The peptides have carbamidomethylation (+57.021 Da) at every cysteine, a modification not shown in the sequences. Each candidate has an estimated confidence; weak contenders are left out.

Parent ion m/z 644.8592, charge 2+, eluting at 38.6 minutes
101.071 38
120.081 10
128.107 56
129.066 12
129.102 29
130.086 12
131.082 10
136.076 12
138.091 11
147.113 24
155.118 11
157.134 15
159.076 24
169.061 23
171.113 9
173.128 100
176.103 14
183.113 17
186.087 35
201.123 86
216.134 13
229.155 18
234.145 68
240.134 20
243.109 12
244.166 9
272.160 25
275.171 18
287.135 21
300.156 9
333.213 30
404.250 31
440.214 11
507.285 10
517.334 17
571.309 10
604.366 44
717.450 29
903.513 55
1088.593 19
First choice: VTGQGEISLAVSK
Reliability: 99%
Elemental formula: C55H97N15O20
Theoretical neutral mass: 1287.7034 Da
Matched intensity: 77%
Bond coverage: 9 of 12
Protein's organism: Synechococcus elongatus
Neutral mass: 1287.704 Da
Cleavage: one end was not made by the enzyme
Matched peaks:
a2	173.128
b2	201.123
y2	234.145
y9	903.513
y6	604.366
immonium Q	101.071
int GQ	186.087
y4	404.250
y3	333.213
y7	717.450
y1-H2O	129.102
int SLA	272.160
int TG	159.076
y1	147.113
int TGQ	287.135
b3-H2O	240.134
y11	1088.593
b2-H2O	183.113
y5	517.334
y2-H2O	216.134
y1-NH3	130.086
int GQG	243.109
y10-H2O++	507.285
int TG-CO	131.082
int GEI	300.156
int AV	171.113

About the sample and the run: Biological source: Synechococcus elongatus PCC 7942 = FACHB-805. The peptides result from digestion with trypsin. Spectra were acquired on Q Exactive.